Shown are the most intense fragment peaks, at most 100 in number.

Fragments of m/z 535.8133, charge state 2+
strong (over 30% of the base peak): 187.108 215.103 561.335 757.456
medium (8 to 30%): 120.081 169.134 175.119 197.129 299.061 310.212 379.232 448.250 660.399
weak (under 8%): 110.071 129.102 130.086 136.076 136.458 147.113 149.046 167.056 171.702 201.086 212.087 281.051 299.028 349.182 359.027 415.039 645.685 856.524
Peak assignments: 175.119: y1 +R, 349.182: y3 +SS, 448.250: y4 +V, 561.335: y5 +L, 660.399: y6 +V, 757.456: y7 +P, 379.232: y7++, 856.524: y8 +V, 215.103: b2 +DV, 187.108: a2, 169.134: int(VP-CO), 197.129: int(VP), 310.212: int(PVL)
Potential peptides:
#1 DVVPVLVSSR: 0.99
Modified residues: none
Elemental formula: C47H83N13O15
Monoisotopic mass: 1069.6132 Da
Bond coverage: 7 of 9
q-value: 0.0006
Protein match: Netrin receptor DCC (Dcc, Q63155)
Order not shown by the fragments: D1-V2

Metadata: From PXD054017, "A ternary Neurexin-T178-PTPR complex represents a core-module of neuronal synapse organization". Species listed for the study: Mus musculus and Rattus norvegicus. The sample: genotype: T178B knockdown (shRNA); treatment: affinity purification with anti-PTPRS; method: Q Exactive HF-X, HCD top25. Protein cleavage by trypsin.